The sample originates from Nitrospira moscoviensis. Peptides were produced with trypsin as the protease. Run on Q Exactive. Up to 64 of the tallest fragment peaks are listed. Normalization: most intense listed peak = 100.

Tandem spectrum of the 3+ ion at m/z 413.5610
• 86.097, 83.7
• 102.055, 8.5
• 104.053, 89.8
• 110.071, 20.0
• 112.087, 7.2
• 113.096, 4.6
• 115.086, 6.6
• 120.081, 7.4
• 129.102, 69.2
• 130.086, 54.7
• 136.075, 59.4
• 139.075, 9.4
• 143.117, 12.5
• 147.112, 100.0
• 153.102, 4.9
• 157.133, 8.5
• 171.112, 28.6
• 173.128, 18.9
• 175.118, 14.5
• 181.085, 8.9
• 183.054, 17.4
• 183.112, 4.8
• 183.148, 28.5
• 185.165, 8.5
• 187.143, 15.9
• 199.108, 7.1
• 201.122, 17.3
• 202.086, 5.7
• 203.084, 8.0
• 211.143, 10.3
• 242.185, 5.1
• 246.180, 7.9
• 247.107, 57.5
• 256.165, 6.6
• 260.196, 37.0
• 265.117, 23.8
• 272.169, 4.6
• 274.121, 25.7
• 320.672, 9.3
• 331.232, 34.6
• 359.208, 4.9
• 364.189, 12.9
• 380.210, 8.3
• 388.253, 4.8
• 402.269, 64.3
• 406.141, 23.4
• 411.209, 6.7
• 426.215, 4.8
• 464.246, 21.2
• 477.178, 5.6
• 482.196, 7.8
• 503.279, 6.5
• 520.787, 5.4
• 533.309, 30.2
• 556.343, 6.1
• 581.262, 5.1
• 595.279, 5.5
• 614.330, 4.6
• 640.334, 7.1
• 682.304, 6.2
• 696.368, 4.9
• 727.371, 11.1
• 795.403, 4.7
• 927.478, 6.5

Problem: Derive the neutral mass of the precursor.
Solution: Multiplying (m/z − 1.00728) by 3 gives a neutral mass of 1237.661 Da.

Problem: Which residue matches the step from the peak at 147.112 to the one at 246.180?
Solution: Observed difference: 99.068. Matching residue: valine (V). Residue mass: 99.068.

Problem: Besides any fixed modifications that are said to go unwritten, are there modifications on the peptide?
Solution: No modifications to list.

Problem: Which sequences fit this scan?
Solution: {"TPLSLSHDAAVK": "firm, 99%"}

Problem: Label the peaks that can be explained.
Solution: {"y1": 147.112, "y2": 246.180, "y4": 388.253, "y5": 503.279, "y6": 640.334, "y6(2+)": 320.672, "y7": 727.371, "y7(2+)": 364.189, "y9": 927.478, "y9(2+)": 464.246, "y10(2+)": 520.787, "b2": 199.108, "b8(2+)": 426.215, "y1-H2O": 129.102, "y1-NH3": 130.086, "a2": 171.112, "imm. L/I": 86.097, "imm. H": 110.071}

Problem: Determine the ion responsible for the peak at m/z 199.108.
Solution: The ion b2 gives the peak at m/z 199.108; it corresponds to the first 2 residues (TP), charge 1+.

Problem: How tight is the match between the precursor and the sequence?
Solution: The theoretical m/z is 413.5628, which gives an error of -4.4 ppm.